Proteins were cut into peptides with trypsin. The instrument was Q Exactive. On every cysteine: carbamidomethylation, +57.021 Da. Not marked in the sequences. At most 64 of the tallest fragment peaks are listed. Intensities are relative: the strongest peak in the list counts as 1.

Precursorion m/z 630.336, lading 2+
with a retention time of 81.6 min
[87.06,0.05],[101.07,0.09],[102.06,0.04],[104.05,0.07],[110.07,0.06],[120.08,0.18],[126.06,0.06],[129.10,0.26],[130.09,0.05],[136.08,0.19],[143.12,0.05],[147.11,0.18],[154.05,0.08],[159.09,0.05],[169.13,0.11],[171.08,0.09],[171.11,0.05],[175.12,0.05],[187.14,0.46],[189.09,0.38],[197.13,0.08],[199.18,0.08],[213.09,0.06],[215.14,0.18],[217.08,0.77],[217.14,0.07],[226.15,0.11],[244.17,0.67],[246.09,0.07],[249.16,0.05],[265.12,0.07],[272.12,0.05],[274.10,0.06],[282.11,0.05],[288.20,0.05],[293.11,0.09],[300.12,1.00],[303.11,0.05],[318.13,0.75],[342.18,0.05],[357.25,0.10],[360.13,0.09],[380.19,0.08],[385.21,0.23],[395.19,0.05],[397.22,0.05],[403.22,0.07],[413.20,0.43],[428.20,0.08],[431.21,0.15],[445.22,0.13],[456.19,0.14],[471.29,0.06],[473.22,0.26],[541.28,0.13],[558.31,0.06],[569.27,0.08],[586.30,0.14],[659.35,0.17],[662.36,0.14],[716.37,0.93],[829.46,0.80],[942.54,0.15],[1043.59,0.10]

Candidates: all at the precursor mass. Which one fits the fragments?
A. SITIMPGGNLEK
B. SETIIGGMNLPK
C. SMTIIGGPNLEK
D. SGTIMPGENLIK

The peptide is SETIIGGMNLPK (B). Totals of matched b and y ions: 1 for A, 12 for B, 1 for C and 2 for D.

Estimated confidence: 99%
Assignments: [(147.11, "y1 +K"), (244.17, "y2 +P"), (357.25, "y3 +L"), (471.29, "y4 +N"), (659.35, "y6 +GM"), (716.37, "y7 +G"), (829.46, "y8 +I"), (942.54, "y9 +I"), (1043.59, "y10 +T"), (217.08, "b2 +SE"), (318.13, "b3 +T"), (431.21, "b4 +I"), (129.10, "y1-18"), (130.09, "y1-17"), (226.15, "y2-18"), (300.12, "b3-18"), (413.20, "b4-18"), (189.09, "a2"), (403.22, "a4"), (143.12, "int IG-28"), (171.11, "int IG"), (187.14, "int TI-28"), (197.13, "int TI-18"), (215.14, "int TI"), (246.09, "int MN"), (303.11, "int GMN"), (360.13, "int GGMN"), (87.06, "N immonium"), (102.06, "E immonium"), (104.05, "M immonium")]